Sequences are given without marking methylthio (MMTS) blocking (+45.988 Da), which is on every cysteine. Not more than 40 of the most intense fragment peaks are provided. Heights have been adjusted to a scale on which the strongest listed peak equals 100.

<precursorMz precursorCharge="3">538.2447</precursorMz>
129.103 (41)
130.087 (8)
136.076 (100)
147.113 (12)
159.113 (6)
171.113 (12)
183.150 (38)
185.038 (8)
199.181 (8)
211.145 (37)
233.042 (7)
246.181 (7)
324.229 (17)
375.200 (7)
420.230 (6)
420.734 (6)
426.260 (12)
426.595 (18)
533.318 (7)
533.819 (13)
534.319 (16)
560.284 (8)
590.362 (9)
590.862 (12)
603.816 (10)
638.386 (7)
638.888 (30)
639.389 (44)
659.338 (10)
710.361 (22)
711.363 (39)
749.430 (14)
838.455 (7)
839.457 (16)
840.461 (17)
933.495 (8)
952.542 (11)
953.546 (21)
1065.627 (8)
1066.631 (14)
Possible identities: {"ECQSSVDTVKDEVK": "strong"}
Bond coverage: 4 of 13 | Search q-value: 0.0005
Marked peaks: 129.103 (y1-H2O); 130.087 (y1-NH3); 147.113 (y1); 246.181 (y2); 603.816 (y11(2+)); 659.338 (y12-NH3(2+)); 933.495 (y8)

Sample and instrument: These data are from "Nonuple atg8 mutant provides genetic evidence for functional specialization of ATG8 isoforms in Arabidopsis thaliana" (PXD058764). Organism: Arabidopsis thaliana. Recorded for this sample: strain: Col-0; material: seedlings, 7-day-old; extract: streptavidin pull-down of biotinylated proteins, on-bead trypsin digest. enzyme=trypsin. Recorded with HCD fragmentation (instrument: Orbitrap Exploris 480).